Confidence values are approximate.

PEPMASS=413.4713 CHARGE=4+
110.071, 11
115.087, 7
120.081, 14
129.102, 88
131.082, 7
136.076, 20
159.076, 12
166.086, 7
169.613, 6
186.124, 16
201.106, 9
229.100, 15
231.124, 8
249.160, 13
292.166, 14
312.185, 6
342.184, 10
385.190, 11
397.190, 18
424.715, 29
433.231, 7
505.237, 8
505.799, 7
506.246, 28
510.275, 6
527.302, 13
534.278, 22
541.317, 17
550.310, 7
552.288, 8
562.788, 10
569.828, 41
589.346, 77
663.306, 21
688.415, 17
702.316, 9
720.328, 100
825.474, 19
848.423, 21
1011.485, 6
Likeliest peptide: GKPMIIYKGGTSREGG
Confidence: high, 90%
Other contenders: none
Chemical formula: C71H119N21O22S
Theoretical neutral mass: 1649.8559 Da
Error: +0.1 ppm
Matched intensity: 50%
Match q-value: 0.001
Protein: Gelsolin (GSN, P06396)
Residues: 541-556
Organism: Homo sapiens
Observed mass: 1649.856 Da
Stretches of unproven order: G1-K2, P3-I5, G10-T11, S12-G16
Explained peaks:
- 131.082: int GT-CO
- 136.076: imm Y
- 159.076: int GT
- 186.124: b2
- 201.106: int PM-CO
- 229.100: int PM
- 292.166: int YK
- 312.185: b6-NH3++
- 342.184: int PMI
- 397.190: b4-NH3
- 424.715: y9++
- 505.237: y5
- 506.246: y10++
- 510.275: b5-NH3
- 527.302: b5
- 562.788: y11++
- 663.306: y7
- 702.316: y8-H2O
- 720.328: y8
- 848.423: y9
- 1011.485: y10

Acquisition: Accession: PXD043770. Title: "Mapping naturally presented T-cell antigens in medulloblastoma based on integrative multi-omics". The sample analysed here came from Homo sapiens. Tissue lysed in CHAPS buffer; HLA-I (W6/32) and HLA-II (Tü39/L243) immunoaffinity purification, TFA elution, ultrafiltration; some ZipTip C18 desalted, others direct injection; label-free DDA on Orbitrap Fusion Lumos. The sample: material: brain tumor tissue; clinical group: medulloblastoma; extract: HLA class II immunoprecipitation (Tü39 and L243). The peptides were measured without protease digestion. These are HCD spectra acquired on Orbitrap Fusion Lumos.